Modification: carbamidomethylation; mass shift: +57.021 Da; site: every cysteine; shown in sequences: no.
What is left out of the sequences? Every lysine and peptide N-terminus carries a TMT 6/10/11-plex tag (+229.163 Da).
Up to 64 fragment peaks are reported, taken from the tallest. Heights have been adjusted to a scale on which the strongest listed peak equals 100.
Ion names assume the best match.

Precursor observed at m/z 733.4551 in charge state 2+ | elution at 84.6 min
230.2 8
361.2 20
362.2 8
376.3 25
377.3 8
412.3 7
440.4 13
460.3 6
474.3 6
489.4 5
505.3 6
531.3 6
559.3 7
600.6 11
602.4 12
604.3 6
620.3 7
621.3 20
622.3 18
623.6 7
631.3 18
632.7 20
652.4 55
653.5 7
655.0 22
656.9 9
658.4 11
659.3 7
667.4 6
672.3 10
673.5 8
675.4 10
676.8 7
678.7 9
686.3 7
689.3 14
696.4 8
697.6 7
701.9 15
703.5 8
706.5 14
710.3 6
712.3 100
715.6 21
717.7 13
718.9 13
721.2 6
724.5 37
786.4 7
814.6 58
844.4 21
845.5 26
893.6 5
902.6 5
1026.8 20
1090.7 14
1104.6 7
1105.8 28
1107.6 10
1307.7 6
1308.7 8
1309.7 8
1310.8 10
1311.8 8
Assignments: 376.3 is y1, 604.3 is y3, 717.7 is y4, 814.6 is y5, 1026.8 is y7, 440.4 is b2, 652.4 is b4, 1090.7 is b8, 474.3 is y2-NH3, 844.4 is b6-H2O, 412.3 is a2, 724.5 is precursor-H2O²⁺, 377.3 is y1 isotope, 653.5 is b4 isotope
First choice: PLPDPLLDK [0.98]
Mods: only the fixed ones | Molecular formula: C63[13C]8H118N12[15N]2O18 | Matched intensity: 32% | Source protein: Pulmonary surfactant-associated protein B (SFTPB, P07988) | Residues: 167-175 | Precursor neutral mass: 1464.896 Da

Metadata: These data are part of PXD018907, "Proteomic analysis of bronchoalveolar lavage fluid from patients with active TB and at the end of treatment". Organism(s): Homo sapiens. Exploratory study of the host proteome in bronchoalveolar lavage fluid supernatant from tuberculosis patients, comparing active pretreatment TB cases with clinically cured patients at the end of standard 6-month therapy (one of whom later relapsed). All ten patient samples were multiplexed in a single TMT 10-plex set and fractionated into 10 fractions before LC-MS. Experimental condition: material: bronchoalveolar lavage fluid supernatant; mixed groups: active TB pretreatment and end of treatment in one TMT set; extract: albumin and IgG depleted, C18 StageTip fractionated peptides; fraction: fraction 3. Digestion of the proteins employed trypsin. Acquisition details: instrument Orbitrap Fusion Lumos, fragmentation CID. Expect fragment mass errors of up to 0.5 m/z.